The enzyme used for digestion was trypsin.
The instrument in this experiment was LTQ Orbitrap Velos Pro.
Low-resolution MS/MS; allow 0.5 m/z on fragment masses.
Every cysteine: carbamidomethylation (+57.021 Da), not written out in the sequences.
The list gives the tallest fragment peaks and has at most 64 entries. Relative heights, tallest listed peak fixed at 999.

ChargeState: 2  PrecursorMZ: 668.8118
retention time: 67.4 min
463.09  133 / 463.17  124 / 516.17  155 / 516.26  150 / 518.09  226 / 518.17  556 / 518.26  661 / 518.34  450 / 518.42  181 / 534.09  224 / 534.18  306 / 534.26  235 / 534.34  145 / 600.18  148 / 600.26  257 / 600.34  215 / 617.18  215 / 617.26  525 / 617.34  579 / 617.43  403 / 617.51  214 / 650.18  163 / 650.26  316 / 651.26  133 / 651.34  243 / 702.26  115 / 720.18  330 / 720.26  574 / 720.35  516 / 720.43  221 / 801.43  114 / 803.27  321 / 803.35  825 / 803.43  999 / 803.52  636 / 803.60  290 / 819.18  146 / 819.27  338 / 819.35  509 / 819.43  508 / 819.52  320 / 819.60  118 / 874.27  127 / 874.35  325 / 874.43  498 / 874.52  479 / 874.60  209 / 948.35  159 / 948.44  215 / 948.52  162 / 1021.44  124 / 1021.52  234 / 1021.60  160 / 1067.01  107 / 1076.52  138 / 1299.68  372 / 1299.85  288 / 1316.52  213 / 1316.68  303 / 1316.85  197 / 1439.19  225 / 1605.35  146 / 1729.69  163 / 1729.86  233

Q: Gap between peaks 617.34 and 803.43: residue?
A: The peaks are 186.09 apart, matching tryptophan (W) with residue mass 186.08.

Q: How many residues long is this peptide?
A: The peptide has 11 residues.

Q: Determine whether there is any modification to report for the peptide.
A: Negative.

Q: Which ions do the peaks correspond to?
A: 518.26 y4 | 617.34 y5 | 803.43 y6 | 874.43 y7 | 1021.52 y8 | 463.09 b4 | 534.18 b5 | 720.26 b6 | 819.35 b7 | 948.44 b8 | 1076.52 b9 | 600.26 y5-NH3 | 516.17 b5-H2O | 702.26 b6-H2O | 801.43 b7-H2O

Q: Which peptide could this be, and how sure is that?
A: {"ADEFAWVEQNK": "99%"}

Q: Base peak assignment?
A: The peak at m/z 803.43 comes from y6, that is, the last 6 residues (WVEQNK), charge 1+.

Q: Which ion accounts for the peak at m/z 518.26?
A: Identity of m/z 518.26: y4 - the last 4 residues (EQNK), charge 1+.